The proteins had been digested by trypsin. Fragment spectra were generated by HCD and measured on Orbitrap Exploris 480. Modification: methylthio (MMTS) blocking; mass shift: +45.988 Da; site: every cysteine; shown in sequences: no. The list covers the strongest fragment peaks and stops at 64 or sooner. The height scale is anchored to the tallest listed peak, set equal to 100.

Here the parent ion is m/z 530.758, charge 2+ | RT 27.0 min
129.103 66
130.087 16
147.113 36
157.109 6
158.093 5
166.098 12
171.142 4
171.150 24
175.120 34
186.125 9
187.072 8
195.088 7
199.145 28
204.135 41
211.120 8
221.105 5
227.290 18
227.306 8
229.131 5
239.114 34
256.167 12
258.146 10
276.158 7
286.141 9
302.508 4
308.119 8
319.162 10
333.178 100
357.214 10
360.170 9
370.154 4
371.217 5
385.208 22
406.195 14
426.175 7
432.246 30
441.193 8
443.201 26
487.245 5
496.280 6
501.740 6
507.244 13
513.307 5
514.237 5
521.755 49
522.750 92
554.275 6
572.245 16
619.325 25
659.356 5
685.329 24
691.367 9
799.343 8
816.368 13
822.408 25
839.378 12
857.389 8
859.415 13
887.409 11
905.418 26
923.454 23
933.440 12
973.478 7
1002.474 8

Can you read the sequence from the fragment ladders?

Taking the precursor at m/z 530.758 with its charge of 2+, we get a neutral mass of 1059.501 Da.

Reading from the C-terminal end, the y series starts at water plus a proton (19.018):
y1 147.113: +128.095 = K
y2 204.135: +57.022 = G
y3 319.162: +115.027 = D
y4 406.195: +87.033 = S
y5 507.244: +101.049 = T
y7 691.367: +184.123 = a gap (could be A + L/I, in either order)
y8 822.408: +131.041 = M
y9 923.454: +101.046 = T
Remainder from the last y ion to MH+: 137.05 = H

b series, read from the N-terminus, starting from a proton (1.007):
b2 239.114: +238.107 = a gap (could be H + T, in either order)
b3 370.154: +131.040 = M
b4 441.193: +71.039 = A
b5 554.275: +113.082 = L/I
b? 857.389: +303.114 = an unresolved gap
Going from the last b ion to the whole peptide (MH+ minus water): 185.11 = a gap (could be G + K, in either order)

The matching peptide is HTMALTSDGK; 1059.502 Da is its calculated mass. The mass differences alone cannot distinguish L from I.

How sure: 0.99
Marked peaks: 147.113: y1, 204.135: y2, 319.162: y3, 406.195: y4, 507.244: y5, 691.367: y7, 822.408: y8, 923.454: y9, 239.114: b2, 370.154: b3, 441.193: b4, 554.275: b5, 857.389: b8, 129.103: y1-H2O, 130.087: y1-NH3, 186.125: y2-H2O, 221.105: b2-H2O, 839.378: b8-H2O, 211.120: a2, 521.755: prec-H2O++